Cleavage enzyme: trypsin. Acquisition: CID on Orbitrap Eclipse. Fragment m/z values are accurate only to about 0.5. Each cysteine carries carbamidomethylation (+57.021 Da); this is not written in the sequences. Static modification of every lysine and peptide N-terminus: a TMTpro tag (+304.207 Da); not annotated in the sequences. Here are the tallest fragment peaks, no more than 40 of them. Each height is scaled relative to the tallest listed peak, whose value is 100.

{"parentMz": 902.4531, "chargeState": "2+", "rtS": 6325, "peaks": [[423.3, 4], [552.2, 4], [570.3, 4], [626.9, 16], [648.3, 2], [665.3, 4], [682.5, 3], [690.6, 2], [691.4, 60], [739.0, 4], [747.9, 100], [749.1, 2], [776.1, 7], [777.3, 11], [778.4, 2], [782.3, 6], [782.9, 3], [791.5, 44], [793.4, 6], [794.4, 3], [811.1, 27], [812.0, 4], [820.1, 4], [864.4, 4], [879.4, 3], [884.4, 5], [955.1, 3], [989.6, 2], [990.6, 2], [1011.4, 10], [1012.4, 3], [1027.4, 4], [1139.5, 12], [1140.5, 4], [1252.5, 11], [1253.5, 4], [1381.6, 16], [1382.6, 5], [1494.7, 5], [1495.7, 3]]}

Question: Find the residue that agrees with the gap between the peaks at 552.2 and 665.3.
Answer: The interval measures 113.1 and matches leucine or isoleucine (L/I), residue mass 113.1.

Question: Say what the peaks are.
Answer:
  423.3 y(4)
  552.2 y(5) +E
  665.3 y(6) +L
  793.4 y(7) +Q
  1027.4 y(9) +SF
  648.3 b(3) +DDL
  777.3 b(4) +E
  864.4 b(5) +S
  1011.4 b(6) +F
  1139.5 b(7) +Q
  1252.5 b(8) +L
  1381.6 b(9) +E
  1494.7 b(10) +I
  778.4 b(4) iso1
  794.4 y(7) iso1
  1012.4 b(6) iso1
  1140.5 b(7) iso1
  1253.5 b(8) iso1
  1382.6 b(9) iso1
  1495.7 b(10) iso1

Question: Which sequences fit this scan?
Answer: DDLESFQLEISGF
Est. probability: 0.99

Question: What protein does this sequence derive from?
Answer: Protein FAM98B (FAM98B, Q52LJ0), residues 75 to 87.

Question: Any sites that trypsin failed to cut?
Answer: There are none.